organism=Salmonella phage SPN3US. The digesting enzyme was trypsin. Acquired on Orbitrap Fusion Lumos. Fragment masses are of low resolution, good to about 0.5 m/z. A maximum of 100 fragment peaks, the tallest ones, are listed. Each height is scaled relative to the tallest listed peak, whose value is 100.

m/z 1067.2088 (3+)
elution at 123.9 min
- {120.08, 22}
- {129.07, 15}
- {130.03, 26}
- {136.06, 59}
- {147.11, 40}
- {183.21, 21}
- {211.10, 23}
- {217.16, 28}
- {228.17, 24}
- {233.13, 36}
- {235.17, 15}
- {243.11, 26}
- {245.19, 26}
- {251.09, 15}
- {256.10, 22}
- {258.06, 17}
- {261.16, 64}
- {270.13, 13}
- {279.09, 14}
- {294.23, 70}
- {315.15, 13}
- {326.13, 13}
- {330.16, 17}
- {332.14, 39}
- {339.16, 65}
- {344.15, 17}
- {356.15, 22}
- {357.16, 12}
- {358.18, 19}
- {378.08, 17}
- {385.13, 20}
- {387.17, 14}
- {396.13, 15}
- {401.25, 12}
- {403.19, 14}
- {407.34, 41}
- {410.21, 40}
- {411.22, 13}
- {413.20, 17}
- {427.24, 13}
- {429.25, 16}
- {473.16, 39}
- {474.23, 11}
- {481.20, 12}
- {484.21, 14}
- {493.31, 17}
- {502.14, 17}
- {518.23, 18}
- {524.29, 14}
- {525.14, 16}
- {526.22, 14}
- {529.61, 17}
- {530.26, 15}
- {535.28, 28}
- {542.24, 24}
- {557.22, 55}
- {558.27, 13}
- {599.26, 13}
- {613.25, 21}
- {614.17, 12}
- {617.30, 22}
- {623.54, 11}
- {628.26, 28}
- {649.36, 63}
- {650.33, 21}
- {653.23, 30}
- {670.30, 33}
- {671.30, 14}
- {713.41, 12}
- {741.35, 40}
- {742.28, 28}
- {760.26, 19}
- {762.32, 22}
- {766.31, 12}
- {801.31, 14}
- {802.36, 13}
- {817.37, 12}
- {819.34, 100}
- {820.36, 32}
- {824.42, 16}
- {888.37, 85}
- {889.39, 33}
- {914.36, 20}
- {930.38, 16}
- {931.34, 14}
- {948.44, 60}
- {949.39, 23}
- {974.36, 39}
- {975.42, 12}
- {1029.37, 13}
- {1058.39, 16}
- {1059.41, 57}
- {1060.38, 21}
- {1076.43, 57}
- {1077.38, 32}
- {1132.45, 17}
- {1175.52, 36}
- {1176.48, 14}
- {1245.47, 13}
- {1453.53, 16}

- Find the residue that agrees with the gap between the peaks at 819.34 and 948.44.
  The match is glutamate (E): gap 129.10, residue mass 129.04.

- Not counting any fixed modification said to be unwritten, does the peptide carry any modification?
  Yes, it carries oxidation on M8.

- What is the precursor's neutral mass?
  3198.605 Da = 3 × (m/z − 1.00728).

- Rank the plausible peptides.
  LFAPLQAM(ox)PFIDGTEVDYVQEGLNQLFK
How sure: 99%

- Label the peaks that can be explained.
  y7 = 819.34, b8 = 888.37, y2 = 294.23, b2 = 261.16, y5 = 649.36, y8 = 948.44, Imm-Y = 136.06, y9 = 1076.43, y3 = 407.34, b7 = 741.35, y1 = 147.11, y7 2+ = 410.21, b3 = 332.14, y10 = 1175.52, a2 = 233.13, b6 = 670.30, b8 isotope = 889.39, y9 isotope = 1077.38, y7 isotope = 820.36, b6-NH3 = 653.23, y4 = 535.28, b2-H2O = 243.11, y1-NH3 = 130.03, b5 = 542.24, y8 isotope = 949.39, y6 = 762.32, Imm-F = 120.08, y5 isotope = 650.33, y4-NH3 = 518.23, b10 = 1132.45, y12 or b26 2+ = 1453.53, b4 = 429.25, y9-H2O = 1058.39, y8-H2O = 930.38, b15 2+ = 824.42, y1-H2O = 129.07, y7-H2O = 801.31, b5-H2O = 524.29, y10 isotope = 1176.48, b6 isotope = 671.30, b11 = 1245.47

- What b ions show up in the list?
  b2, b3, b4, b5, b6, b7, b8, b10, b11 and b15.